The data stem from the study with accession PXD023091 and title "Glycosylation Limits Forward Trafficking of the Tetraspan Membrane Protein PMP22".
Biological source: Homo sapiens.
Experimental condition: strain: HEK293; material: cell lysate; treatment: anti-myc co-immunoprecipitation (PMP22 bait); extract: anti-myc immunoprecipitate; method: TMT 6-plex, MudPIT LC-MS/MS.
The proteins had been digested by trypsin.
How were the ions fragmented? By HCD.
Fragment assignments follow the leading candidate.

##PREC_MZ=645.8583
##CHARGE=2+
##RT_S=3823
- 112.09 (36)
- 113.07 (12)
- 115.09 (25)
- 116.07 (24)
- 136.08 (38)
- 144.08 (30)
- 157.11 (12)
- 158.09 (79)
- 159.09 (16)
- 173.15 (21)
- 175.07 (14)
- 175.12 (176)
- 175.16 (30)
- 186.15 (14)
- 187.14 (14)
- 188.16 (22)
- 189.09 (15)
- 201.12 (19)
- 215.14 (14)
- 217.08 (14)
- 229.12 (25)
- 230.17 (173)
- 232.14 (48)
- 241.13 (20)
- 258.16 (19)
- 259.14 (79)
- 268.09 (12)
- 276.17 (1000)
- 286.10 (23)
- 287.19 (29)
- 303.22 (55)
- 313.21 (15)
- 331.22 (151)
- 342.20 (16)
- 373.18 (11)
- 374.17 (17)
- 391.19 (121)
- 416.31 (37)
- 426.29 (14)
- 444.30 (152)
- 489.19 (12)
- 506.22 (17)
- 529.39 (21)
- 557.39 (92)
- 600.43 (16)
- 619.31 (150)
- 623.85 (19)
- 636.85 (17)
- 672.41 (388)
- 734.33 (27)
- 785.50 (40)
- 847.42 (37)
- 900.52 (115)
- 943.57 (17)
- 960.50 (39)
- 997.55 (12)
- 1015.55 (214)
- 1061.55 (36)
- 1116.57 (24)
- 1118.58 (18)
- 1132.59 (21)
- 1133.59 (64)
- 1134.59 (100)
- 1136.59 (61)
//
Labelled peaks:
- y1 +R, 175.12
- y2 +T, 276.17
- y3 +N[Deamidated], 391.19
- y4 +D, 506.22
- y5 +I, 619.31
- y6 +D, 734.33
- y7 +L, 847.42
- y8 +L, 960.50
- b1 +[TMT6plex]-T, 331.22
- b2 +L, 444.30
- b3 +L, 557.39
- b4 +D, 672.41
- b5 +I, 785.50
- b6 +D, 900.52
- b7 +N[Deamidated], 1015.55
- y1-H2O, 157.11
- y1-NH3, 158.09
- y2-H2O, 258.16
- y2-NH3, 259.14
- y3-H2O, 373.18
- y3-NH3, 374.17
- y4-NH3, 489.19
- b2-H2O, 426.29
- b7-H2O, 997.55
- a1, 303.22
- a2, 416.31
- a3, 529.39
- precursor-H2O 2+, 636.85
- N[Deamidated]T-CO internal, 189.09
- LD-CO internal, 201.12
- N[Deamidated]T internal, 217.08
- LD internal, 229.12
- LLD internal, 342.20
- Imm-R-NH3, 112.09
- intact tag, 230.17
Proposed peptide: [TMT6plex]-TLLDIDN[Deamidated]TR (0.99)
Modified residues: a TMT 6/10/11-plex tag on the N-terminus and deamidation on N7
Chemical formula: C52[13C]4H96N13[15N]O20
Calculated mass: 1289.7030 Da
Matched intensity: 81%
Backbone bonds with an ion: 8 of 8
From protein: Keratin, type I cytoskeletal 9 (KRT9, P35527)
Position in protein: 225-233
Protein's organism: Homo sapiens
Precursor neutral mass: 1289.702 Da
Residues the ladder does not order: none